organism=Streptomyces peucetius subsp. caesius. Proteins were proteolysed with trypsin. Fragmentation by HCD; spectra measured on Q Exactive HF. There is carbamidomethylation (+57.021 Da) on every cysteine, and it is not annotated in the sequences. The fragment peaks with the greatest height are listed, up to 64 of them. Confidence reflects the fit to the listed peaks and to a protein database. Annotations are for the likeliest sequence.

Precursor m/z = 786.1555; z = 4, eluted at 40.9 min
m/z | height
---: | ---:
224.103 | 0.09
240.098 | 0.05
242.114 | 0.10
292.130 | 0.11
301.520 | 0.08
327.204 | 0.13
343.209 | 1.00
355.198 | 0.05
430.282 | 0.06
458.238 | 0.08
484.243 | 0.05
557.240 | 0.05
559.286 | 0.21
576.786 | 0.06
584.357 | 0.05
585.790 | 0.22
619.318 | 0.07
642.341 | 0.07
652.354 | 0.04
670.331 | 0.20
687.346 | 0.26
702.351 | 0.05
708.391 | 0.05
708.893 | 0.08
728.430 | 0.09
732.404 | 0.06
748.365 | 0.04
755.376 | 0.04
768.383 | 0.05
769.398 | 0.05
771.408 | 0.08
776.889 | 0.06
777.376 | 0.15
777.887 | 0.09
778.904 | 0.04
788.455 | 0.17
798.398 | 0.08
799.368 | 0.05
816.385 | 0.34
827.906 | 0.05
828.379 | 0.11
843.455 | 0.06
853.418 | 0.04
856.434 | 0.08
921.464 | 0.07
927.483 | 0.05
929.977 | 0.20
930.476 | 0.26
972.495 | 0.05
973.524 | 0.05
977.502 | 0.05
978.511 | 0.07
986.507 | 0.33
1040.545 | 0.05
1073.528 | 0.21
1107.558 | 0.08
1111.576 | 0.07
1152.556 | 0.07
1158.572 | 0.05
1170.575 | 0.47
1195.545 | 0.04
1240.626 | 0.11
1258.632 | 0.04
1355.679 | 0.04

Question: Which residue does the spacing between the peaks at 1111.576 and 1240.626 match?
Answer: The gap equals 129.050 and corresponds to glutamate (E), which has a residue mass of 129.043.

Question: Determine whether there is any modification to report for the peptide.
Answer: No.

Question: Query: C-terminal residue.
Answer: R = arginine.

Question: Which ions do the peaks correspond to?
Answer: 343.209 y3; 458.238 y4; 559.286 y5; 687.346 y6; 816.385 y7; 986.507 y9; 1073.528 y10; 1170.575 y11; 585.790 y11^2; 642.341 y12^2; 292.130 b2; 557.240 b4; 670.331 b5; 927.483 b7; 1040.545 b8; 1111.576 b9; 1240.626 b10; 856.434 b15^2; 929.977 b16^2; 799.368 y7-NH3; 1152.556 y11-H2O; 576.786 y11-H2O^2; 921.464 b16-NH3^2; 977.502 b17-H2O^2; 224.103 internal PSG-H2O; 242.114 internal PSG; 355.198 internal IPSG; 484.243 internal PSGIE; 930.476 b16^2 iso1

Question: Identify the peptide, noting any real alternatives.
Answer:
- YQQHLKELAEKGQTGFIPSGIEQTDPAR (0.99)

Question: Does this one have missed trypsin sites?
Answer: 2; cleavage was missed after K6 and K11.